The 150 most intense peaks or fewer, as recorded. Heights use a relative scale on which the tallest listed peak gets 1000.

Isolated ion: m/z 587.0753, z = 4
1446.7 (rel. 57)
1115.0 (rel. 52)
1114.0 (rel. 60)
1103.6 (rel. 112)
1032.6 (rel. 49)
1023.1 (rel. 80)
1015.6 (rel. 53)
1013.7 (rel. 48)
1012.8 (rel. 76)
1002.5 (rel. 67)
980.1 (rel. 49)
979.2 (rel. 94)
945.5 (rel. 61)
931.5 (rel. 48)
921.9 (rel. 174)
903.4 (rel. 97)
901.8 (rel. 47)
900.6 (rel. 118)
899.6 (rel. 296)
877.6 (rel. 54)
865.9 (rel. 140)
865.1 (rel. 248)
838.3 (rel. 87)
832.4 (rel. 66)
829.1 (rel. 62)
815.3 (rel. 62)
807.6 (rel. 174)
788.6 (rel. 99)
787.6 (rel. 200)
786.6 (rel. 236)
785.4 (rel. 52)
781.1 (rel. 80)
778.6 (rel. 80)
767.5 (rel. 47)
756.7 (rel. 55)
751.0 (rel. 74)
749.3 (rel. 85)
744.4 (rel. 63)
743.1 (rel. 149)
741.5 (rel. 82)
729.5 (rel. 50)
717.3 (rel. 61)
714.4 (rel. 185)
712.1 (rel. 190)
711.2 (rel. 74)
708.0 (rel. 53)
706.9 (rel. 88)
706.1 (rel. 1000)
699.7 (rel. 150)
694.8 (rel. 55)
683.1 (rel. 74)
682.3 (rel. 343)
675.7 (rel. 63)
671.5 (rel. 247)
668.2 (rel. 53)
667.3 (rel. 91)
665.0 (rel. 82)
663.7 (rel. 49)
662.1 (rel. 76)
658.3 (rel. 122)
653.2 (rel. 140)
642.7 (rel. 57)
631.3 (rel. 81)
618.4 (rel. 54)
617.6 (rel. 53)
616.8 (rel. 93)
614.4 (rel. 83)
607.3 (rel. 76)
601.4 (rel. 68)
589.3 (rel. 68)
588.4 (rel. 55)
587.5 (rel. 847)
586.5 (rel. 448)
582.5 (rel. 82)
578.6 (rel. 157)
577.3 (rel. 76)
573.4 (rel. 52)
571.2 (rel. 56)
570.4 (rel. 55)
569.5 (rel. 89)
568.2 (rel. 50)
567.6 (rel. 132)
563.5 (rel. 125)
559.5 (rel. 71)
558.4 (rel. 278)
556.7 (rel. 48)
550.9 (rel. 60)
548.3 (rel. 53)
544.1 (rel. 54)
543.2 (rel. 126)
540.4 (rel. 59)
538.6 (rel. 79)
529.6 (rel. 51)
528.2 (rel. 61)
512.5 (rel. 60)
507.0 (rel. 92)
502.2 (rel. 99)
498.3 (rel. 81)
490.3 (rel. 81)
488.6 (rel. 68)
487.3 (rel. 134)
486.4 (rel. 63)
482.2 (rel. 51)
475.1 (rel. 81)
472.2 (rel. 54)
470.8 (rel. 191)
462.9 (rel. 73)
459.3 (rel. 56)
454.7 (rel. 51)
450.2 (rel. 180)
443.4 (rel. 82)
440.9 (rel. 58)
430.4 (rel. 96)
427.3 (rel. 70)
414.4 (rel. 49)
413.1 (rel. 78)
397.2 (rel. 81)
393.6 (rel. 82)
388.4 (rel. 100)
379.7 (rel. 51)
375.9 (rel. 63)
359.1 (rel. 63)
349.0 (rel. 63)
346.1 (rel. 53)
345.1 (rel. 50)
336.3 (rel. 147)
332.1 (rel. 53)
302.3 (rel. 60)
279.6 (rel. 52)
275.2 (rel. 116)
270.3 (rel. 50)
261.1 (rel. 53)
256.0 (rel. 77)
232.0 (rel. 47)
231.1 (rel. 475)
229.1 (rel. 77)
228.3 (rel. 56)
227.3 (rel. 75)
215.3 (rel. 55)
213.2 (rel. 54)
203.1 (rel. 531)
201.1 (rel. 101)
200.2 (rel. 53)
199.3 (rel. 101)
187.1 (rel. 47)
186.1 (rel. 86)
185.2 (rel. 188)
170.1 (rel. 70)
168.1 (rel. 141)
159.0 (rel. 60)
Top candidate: TEASDLDSDKAVTILDLAVLKK
Conf.: 99%
Molecular formula: C102H177N25O37
Monoisotopic mass: 2344.2737 Da
Precursor error: -0.7 ppm
Intensity explained: 33%
Backbone bonds with an ion: 15 of 21
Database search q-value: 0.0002
Protein's organism: Ruminiclostridium cellulolyticum
Order taken from the database: T1-E2, D5-L6, S8-A11
Ions assigned:
* 203.1 = a(2)
* 231.1 = b(2)
* 275.2 = y(2)
* 336.3 = y(6)++
* 388.4 = y(3)
* 487.3 = y(4)
* 507.0 = y(9)++
* 540.4 = y(5)-H2O
* 558.4 = y(5)
* 559.5 = y(5) isotope
* 567.6 = b(11)++
* 582.5 = precursor-H2O++++
* 616.8 = b(12)++
* 653.2 = y(18)+++
* 667.3 = b(13)++
* 671.5 = y(6)
* 682.3 = y(19)+++
* 706.1 = y(20)+++ or y(13)++
* 786.6 = y(7)
* 807.6 = y(15)++
* 865.1 = y(16)++
* 899.6 = y(8)
* 900.6 = y(8) isotope
* 979.2 = y(18)++
* 1446.7 = b(14)

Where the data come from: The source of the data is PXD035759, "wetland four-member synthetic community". The sample: organism: Ruminiclostridium cellulolyticum + Desulfovibrio vulgaris + Methanospirillum hungatei + Methanosaeta concilii; strain: H10 + Hildenborough + JF-1 + GP6; material: cells (quad-culture cell pellet); medium: modified VM medium with 10 g/L cellulose. Proteolysis: trypsin. Tandem mass spectra were obtained on LTQ Orbitrap Elite by means of HCD fragmentation. Expect fragment mass errors of up to 0.5 m/z.